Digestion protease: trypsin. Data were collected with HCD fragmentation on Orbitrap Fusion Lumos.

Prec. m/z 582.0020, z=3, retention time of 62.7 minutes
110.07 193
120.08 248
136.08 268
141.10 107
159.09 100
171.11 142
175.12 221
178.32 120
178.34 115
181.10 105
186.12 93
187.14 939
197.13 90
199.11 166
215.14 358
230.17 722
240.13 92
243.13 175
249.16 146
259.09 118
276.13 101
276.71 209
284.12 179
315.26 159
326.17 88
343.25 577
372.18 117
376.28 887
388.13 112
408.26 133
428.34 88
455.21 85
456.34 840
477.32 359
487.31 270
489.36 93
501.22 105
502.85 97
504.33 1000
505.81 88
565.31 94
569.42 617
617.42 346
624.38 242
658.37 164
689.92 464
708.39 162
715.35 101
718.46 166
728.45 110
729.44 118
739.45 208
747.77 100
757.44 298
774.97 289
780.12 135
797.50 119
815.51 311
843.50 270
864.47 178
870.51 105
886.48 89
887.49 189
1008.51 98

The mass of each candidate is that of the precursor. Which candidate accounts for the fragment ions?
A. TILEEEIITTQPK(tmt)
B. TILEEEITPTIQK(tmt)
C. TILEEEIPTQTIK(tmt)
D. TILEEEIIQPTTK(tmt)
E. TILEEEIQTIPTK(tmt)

TILEEEITPTIQK(tmt), listed as B.

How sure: firm
Ion assignments: 376.28 y1, 504.33 y2, 617.42 y3, 718.46 y4, 815.51 y5, 408.26 y5++, 215.14 b2, 715.35 b6, 487.31 y2-NH3, 797.50 y5-H2O, 197.13 b2-H2O, 187.14 a2, 372.18 internal LEE, 388.13 internal EEE, 501.22 internal LEEE, 230.17 intact tag